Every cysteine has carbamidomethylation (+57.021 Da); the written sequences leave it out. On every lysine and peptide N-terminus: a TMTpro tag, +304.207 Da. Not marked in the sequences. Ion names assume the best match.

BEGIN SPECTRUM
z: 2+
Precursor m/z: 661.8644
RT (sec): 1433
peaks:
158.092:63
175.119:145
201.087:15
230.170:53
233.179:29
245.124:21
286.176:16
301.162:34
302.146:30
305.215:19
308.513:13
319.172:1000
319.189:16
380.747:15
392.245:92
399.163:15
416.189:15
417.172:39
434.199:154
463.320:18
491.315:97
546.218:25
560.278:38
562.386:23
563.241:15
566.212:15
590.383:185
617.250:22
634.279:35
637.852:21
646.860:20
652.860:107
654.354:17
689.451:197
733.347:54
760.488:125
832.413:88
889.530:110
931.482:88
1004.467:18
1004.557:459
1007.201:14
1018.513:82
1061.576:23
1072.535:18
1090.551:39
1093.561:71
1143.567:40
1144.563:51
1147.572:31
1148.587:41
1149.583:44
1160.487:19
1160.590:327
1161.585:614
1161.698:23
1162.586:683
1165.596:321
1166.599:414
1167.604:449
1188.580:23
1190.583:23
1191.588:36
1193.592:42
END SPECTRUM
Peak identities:
| m/z | ion |
|---|---|
| 175.119 | y1 +R |
| 319.172 | y3 +GS |
| 434.199 | y4 +D |
| 563.241 | y5 +E |
| 634.279 | y6 +A |
| 733.347 | y7 +V |
| 832.413 | y8 +V |
| 931.482 | y9 +V |
| 392.245 | b1 +S |
| 491.315 | b2 +V |
| 590.383 | b3 +V |
| 689.451 | b4 +V |
| 760.488 | b5 +A |
| 889.530 | b6 +E |
| 1004.557 | b7 +D |
| 1061.576 | b8 +G |
| 158.092 | y1-NH3 |
| 245.124 | y2-NH3 |
| 301.162 | y3-H2O |
| 302.146 | y3-NH3 |
| 416.189 | y4-H2O |
| 417.172 | y4-NH3 |
| 546.218 | y5-NH3 |
| 617.250 | y6-NH3 |
| 463.320 | a2 |
| 562.386 | a3 |
| 652.860 | p-H2O^2 |
| 201.087 | internal AE |
| 305.215 | intact tag |
Match: SVVVAEDGSR
Posterior probability: 99%
Mods: only the fixed ones | Chemical formula: C49[13C]7H96N14[15N]2O20 | Theoretical neutral mass: 1321.7162 Da | Mass error: -1.5 ppm | Bonds covered: 9 of 9 | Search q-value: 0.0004 | Measured neutral mass: 1321.714 Da

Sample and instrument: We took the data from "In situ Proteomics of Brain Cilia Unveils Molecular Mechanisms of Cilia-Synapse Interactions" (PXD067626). Sample source (organism): Mus musculus. Sample details: extract: streptavidin-enriched biotinylated proteins; fraction: fraction 2. Digest: trypsin. Fragment ions were generated by HCD.